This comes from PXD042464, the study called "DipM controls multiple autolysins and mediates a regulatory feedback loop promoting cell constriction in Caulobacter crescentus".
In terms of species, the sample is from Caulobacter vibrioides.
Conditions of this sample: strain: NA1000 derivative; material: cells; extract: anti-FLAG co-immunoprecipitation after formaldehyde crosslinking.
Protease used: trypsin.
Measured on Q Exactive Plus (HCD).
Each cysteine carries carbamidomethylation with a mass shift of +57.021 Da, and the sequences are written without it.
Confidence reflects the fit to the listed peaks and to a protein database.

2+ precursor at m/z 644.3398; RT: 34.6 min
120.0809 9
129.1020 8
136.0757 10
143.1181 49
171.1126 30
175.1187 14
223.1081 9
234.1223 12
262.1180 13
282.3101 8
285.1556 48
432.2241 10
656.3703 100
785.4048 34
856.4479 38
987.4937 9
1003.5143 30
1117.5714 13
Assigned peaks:
immonium F: 120.0809
a2: 143.1181
b2: 171.1126
y1: 175.1187
int(NF-CO): 234.1223
int(NF): 262.1180
b3: 285.1556
b4: 432.2241
y6: 656.3703
y7: 785.4048
y8: 856.4479
y9: 1003.5143
y10: 1117.5714
Assignment: AVNFAEPSISPR
Match probability: 99%
Modified residues: none; Formula: C57H90N16O18; Calculated monoisotopic mass: 1286.6619 Da; Error: +2.4 ppm; Bonds covered: 6 of 11; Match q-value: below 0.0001; From protein: Uncharacterized protein (CCNA_00585, A0A0H3C788); Position in protein: 100-111; Order not fixed by the main ion series: A1-V2, P7-P11